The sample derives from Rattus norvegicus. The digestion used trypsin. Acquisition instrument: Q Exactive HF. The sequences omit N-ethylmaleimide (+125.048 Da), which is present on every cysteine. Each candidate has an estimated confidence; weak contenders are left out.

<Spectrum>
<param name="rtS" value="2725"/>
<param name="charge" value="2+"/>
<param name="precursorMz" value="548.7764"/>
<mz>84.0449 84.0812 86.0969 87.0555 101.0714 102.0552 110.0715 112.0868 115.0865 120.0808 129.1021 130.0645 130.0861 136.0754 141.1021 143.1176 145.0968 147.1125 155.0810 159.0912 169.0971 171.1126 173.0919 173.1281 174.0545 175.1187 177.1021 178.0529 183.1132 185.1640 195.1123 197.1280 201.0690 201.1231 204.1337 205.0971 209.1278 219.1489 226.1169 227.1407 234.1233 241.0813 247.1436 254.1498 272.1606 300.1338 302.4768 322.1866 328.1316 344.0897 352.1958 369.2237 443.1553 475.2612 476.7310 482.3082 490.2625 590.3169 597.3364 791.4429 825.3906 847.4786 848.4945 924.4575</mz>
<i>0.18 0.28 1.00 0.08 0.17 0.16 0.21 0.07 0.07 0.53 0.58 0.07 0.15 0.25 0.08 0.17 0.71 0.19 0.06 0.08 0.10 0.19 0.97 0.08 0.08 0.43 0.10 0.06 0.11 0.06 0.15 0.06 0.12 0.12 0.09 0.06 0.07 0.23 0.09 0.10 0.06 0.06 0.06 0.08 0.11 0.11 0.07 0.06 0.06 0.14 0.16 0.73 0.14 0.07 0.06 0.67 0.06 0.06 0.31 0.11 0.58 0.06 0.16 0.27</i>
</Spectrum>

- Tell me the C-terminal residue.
  Arginine [R].

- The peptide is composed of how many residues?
  Residues: 9.

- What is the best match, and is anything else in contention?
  {"TAVCDIPPR": "confident, 99%"}

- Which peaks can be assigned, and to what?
  86.0969,imm. L/I
173.0919,b(2)
369.2237,y(3)
145.0968,a(2)
482.3082,y(4)
175.1187,y(1)
597.3364,y(5)
924.4575,y(7)
171.1126,int AV
143.1176,int AV-CO
352.1958,y(3)-NH3
195.1123,int PP
344.0897,int CD
272.1606,b(3)
254.1498,b(3)-H2O
112.0868,imm. R-NH3
328.1316,int VC
155.0810,b(2)-H2O